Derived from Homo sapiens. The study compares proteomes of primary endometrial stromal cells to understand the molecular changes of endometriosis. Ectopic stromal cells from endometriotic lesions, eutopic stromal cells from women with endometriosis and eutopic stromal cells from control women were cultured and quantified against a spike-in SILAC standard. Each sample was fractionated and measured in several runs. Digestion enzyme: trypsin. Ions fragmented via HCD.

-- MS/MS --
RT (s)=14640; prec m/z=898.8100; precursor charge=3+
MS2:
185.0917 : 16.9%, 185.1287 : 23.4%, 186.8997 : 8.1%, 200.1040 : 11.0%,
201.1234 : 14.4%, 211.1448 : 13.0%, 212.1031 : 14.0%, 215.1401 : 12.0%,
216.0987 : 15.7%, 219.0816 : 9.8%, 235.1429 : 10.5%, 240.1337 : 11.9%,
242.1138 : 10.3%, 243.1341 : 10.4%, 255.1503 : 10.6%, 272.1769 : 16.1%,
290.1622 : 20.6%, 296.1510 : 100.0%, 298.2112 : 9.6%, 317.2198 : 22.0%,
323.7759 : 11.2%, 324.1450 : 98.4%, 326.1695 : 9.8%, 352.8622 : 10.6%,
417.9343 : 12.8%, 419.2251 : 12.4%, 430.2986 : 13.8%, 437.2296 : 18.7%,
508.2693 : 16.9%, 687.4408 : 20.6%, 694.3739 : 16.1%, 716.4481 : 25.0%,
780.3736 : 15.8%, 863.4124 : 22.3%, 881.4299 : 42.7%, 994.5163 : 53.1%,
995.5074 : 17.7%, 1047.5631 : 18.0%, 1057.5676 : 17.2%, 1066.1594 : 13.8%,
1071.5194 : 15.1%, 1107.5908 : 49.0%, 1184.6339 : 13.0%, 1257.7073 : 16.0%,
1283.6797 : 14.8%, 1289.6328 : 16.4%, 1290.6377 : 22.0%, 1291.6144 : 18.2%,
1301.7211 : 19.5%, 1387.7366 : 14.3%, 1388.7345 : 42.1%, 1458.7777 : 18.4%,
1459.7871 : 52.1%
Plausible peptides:
1. HWIASGQTLLQASQQDLEKELGIK with an M+1 precursor - tentative
2. HWIASGQTLLQ(deam)ASQQDLEKELGIK - doubtful
Protein: Liprin-beta-1 (PPFIBP1, Q86W92)
Location: 670-693
Measured neutral mass: 2693.408 Da (M+1 peak)
What each peak is, assuming the first: 296.1510 [a2], 324.1450 [b2], 994.5163 [b9], 1459.7871 [y13 iso1], 1107.5908 [b10], 881.4299 [b8], 1388.7345 [y12 iso1], 185.1287 [internal IA], 863.4124 [b8-H2O], 317.2198 [y3], 687.4408 [y6], 437.2296 [b3], 1458.7777 [y13], 508.2693 [b4], 694.3739 [y12^2], 780.3736 [b7], 216.0987 [internal SQ], 1283.6797 [y11-NH3], 1387.7366 [y12], 430.2986 [y4], 419.2251 [b3-H2O], 215.1401 [internal TL], 200.1040 [internal QA], 243.1341 [internal LE]